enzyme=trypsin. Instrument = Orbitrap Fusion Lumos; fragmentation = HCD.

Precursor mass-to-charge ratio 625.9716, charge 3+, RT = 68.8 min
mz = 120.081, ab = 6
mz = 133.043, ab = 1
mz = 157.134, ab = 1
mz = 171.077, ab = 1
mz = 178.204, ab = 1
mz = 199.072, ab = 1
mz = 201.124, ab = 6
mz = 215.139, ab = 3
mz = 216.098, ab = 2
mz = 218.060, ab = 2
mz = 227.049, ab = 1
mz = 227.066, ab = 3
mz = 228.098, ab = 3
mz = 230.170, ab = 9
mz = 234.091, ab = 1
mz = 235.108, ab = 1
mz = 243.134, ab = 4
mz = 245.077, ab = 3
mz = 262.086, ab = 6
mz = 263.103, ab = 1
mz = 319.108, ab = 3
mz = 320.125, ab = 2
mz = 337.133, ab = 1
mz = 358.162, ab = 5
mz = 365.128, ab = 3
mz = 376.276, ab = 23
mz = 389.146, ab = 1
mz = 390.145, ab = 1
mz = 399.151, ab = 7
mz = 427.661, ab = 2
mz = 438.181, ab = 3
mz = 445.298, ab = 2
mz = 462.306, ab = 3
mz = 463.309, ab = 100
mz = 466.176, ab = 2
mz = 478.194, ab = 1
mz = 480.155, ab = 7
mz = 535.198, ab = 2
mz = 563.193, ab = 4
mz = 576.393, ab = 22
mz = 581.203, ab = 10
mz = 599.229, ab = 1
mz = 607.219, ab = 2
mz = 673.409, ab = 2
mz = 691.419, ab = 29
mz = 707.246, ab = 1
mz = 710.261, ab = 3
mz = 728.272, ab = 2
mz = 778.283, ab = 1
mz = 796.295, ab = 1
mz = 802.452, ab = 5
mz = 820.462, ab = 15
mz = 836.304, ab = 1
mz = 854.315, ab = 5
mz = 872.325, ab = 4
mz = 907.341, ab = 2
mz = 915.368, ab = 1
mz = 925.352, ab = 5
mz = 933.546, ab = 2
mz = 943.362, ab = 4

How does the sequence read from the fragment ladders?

The precursor has m/z 625.9716 and charge 3+, which gives a neutral mass of 1874.893 Da.

Stepping through the y ions from the C-terminus, beginning from water plus a proton (19.018):
y1 376.276: +357.258 = K(+229.16)
y2 463.309: +87.033 = S
y3 576.393: +113.084 = L/I
y4 691.419: +115.026 = D
y5 820.462: +129.043 = E
y6 933.546: +113.084 = L/I
MH+ minus the last y ion: 942.35 = an open gap

b ladder from the N-terminus, baseline proton = 1.007:
b2 262.086: +261.079 = perhaps C(+57.02) + T, or M(+15.99) + N (order unknown)
b3 319.108: +57.022 = G
b4 466.176: +147.068 = F
b5 581.203: +115.027 = D
b6 728.272: +147.069 = F
b8 872.325: +144.053 = perhaps G + S (order unknown)
b9 943.362: +71.037 = A

That gives {261.079}GFDF{144.053}ALEDLSK[+229.1629]; these steps do not settle the rest. I and L are not distinguished.

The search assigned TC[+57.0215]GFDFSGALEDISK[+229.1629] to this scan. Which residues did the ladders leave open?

Gap 261.079 -> TC[+57.0215] (261.078)
Gap 144.053 -> SG (144.053)
Whole peptide: calculated 1874.892 Da, measured 1874.893.

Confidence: high
Explained peaks: y2 (463.309) | y4 (691.419) | y1 (376.276) | y3 (576.393) | y5 (820.462) | b5 (581.203) | cleaved tag (230.170) | int C[+57.0215]GFD (480.155) | int IS (201.124) | imm F (120.081) | b2 (262.086) | b9-H2O (925.352) | int LED (358.162) | y5-H2O (802.452) | b8-H2O (854.315) | b9 (943.362) | b8 (872.325) | int LE (243.134) | b5-H2O (563.193) | int C[+57.0215]GF (365.128) | b3 (319.108) | int LE-CO (215.139) | b6-H2O (710.261) | int ED (245.077) | int ED-H2O (227.066) | a4 (438.181) | y6 (933.546) | int GFD (320.125) | int C[+57.0215]G (218.060) | b4 (466.176) | y4-H2O (673.409) | int SGA (216.098) | b6 (728.272) | y2-H2O (445.298) | int FS (235.108) | a2 (234.091) | int FD (263.103) | a9 (915.368) | imm C(cam) (133.043)